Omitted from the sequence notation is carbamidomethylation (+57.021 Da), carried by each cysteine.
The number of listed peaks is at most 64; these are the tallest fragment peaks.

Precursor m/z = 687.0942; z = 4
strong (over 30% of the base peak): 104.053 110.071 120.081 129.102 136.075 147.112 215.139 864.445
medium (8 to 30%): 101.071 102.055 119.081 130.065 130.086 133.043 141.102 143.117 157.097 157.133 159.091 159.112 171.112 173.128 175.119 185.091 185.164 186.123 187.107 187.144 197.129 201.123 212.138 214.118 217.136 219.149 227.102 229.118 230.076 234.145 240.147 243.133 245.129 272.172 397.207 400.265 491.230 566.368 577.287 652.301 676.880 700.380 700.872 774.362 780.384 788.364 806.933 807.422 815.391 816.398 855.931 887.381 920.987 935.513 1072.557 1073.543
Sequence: ELATSTGNMLDNVDLVHTLEETKSK
Confidence: fairly confident
Runners-up: none
Calculated mass: 2744.3538 Da
Protein match: Dynein axonemal heavy chain 10 (DNAH10, Q8IVF4)
Residues: 3599-3623
Neutral mass: 2744.348 Da
Stretches of unproven order: E1-L2, A3-N8, N12-V13, D14-V16, T18-K23
Peak labels: 102.055: a1, 104.053: imm(M), 110.071: imm(H), 129.102: y1-H2O, 130.086: y1-NH3, 147.112: y1, 215.139: a2, 234.145: y2, 243.133: b2, 397.207: b4-H2O, 700.380: y12 2+, 774.362: b8, 806.933: y14 2+, 855.931: y15-NH3 2+, 864.445: y15 2+, 887.381: b9-H2O, 920.987: y16 2+, 935.513: y8, 1072.557: y9

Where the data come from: Sampled organism(s): Homo sapiens. Experimental condition: material: ejaculated spermatozoa. The peptides come from proteins digested with trypsin. The spectra were recorded with HCD fragmentation.